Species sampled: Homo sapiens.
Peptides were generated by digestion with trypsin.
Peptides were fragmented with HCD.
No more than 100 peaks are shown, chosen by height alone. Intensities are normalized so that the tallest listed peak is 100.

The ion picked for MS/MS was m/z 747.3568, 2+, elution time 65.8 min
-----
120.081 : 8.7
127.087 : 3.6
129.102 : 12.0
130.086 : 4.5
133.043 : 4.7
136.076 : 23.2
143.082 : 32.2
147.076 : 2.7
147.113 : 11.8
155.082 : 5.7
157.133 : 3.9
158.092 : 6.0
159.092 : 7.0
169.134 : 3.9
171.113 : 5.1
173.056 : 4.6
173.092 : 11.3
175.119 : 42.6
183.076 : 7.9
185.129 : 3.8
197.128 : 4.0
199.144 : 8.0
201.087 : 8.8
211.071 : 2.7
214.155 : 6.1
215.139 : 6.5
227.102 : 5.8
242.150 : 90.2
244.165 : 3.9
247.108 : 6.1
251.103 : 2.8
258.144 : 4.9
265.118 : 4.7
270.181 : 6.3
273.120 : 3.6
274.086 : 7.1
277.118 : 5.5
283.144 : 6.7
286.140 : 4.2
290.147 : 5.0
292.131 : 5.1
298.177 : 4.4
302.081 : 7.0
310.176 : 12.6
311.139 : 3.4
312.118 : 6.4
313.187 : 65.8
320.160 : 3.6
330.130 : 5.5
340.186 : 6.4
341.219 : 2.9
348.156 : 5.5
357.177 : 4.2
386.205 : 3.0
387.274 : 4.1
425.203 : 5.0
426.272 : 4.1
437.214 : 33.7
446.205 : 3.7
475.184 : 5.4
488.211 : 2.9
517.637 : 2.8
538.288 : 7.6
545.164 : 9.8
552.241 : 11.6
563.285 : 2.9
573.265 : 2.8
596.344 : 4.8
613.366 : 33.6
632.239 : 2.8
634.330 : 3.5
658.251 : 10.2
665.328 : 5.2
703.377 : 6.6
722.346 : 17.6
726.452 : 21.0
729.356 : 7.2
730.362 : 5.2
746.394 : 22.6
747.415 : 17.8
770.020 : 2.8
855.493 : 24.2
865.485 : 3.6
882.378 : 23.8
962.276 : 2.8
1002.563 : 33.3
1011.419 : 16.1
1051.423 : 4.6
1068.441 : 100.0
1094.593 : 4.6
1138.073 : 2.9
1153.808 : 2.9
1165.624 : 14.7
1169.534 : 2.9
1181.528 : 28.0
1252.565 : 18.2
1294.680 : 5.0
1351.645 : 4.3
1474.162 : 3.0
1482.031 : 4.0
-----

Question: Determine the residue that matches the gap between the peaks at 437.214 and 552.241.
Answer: That is a gap of 115.027, so it matches aspartate (D) (residue mass 115.027).

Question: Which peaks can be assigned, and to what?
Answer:
y1 +R: 175.12
y2 +D: 290.15
y3 +F: 437.21
y4 +D: 552.24
y5 +L: 665.33
y6 +G: 722.35
y7 +C[Carbamidomethyl]: 882.38
y8 +E: 1011.42
y9 +G: 1068.44
y10 +I: 1181.53
y11 +A: 1252.57
b1 +[Carbamyl]-V: 143.08
b2 +V: 242.15
b3 +A: 313.19
b4 +I: 426.27
y1-NH3: 158.09
y2-NH3: 273.12
y9-NH3: 1051.42
a2: 214.16
int AI-CO: 157.13
int VA: 171.11
int AI: 185.13
int GLD: 286.14
int VAIG: 341.22
immonium F: 120.08
immonium C(cam): 133.04

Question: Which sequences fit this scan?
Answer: [Carbamyl]-VVAIGEC[Carbamidomethyl]GLDFDR
Certainty: 0.99

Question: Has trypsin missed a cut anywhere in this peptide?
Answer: Missed cleavages: none.

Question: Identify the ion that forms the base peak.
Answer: The m/z 1068.441 peak is y9, meaning the last 9 residues (GECGLDFDR), charge 1+.

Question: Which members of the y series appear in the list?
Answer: y1, y2, y3, y4, y5, y6, y7, y8, y9, y10 and y11.